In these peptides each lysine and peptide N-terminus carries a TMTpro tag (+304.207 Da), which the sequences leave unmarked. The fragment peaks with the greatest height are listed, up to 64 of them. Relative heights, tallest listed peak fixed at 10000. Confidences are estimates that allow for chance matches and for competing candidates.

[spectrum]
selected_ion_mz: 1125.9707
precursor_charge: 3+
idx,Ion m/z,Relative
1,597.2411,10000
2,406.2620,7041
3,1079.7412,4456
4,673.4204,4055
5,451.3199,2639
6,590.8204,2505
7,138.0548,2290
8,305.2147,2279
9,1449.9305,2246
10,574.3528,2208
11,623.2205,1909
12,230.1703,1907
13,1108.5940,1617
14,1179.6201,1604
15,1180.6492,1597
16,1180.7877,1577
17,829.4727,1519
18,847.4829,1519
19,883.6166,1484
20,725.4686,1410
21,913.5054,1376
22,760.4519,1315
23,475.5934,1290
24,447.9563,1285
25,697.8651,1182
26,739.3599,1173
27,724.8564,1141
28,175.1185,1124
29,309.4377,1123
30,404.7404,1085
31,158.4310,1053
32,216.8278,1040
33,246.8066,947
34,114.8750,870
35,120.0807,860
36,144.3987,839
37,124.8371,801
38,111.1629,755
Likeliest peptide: TPAVSSFNANTTATASTPATTPVKK
Confidence: 99%
Modified residues: only the fixed ones
Elemental formula: C130[13C]21H250N32[15N]6O47
Backbone bonds with an ion: 11 of 24
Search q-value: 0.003
Source protein: Sciellin (Scel, Q9EQG3)
Ions assigned: 451.3199 (y1), 883.6166 (y2), 1079.7412 (y4), 1180.7877 (y5), 1449.9305 (y8), 725.4686 (y8++), 406.2620 (b1), 574.3528 (b3), 673.4204 (b4), 760.4519 (b5), 847.4829 (b6), 1108.5940 (b8), 829.4727 (b6-H2O), 120.0807 (F immonium), 305.2147 (tag ion)

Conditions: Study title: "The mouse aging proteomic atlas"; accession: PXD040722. The sample was taken from Mus musculus. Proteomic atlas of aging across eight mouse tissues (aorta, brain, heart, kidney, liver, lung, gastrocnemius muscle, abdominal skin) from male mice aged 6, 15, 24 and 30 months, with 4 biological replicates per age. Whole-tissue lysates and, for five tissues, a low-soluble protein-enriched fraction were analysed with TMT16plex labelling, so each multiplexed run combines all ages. Experimental condition: strain: C57BL/6J; genotype: wild type; mixed in run: ages 6, 15, 24 and 30 months. The digest was prepared with trypsin. The spectra were recorded on Orbitrap Fusion Lumos.